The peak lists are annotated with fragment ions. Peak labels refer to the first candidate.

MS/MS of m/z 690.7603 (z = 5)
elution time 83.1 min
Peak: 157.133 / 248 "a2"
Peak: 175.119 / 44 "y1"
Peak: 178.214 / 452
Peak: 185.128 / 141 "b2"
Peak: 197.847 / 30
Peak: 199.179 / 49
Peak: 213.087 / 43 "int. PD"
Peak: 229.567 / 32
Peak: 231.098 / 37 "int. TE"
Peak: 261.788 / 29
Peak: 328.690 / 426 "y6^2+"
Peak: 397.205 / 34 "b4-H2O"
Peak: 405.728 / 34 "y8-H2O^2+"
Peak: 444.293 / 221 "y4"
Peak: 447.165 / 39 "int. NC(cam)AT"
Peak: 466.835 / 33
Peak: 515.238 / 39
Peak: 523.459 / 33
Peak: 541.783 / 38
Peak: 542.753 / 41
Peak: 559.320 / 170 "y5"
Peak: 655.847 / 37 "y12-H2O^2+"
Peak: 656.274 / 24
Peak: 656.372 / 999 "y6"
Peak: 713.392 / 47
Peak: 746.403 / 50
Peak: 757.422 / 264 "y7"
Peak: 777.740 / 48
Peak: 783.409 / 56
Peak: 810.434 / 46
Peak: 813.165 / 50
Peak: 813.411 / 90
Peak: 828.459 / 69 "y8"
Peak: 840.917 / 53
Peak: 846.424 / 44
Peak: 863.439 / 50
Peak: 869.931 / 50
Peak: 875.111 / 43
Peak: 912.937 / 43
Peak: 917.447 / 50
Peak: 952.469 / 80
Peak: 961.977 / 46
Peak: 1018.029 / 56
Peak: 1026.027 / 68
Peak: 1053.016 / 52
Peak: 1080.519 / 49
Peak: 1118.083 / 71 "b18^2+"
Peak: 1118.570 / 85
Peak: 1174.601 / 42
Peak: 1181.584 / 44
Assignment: ALTEELHQK(gg)VSEEAK(gg)SILLNC(cam)ATPDAVVR
Assignment confidence: 0.25
Runners-up: none of these, probability 0.75
Measured neutral mass: 3448.765 Da

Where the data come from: Sample: Homo sapiens. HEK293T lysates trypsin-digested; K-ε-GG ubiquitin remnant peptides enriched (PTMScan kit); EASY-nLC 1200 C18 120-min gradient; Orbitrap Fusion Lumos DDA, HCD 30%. The sample: strain: HEK293T; material: cells; genotype: mysterin RING finger and RZ finger mutant (H4014N/H4509A) overexpression; extract: K-ε-GG ubiquitin remnant peptide enrichment. The protease here was trypsin. Recorded with HCD fragmentation (instrument: Orbitrap Fusion Lumos).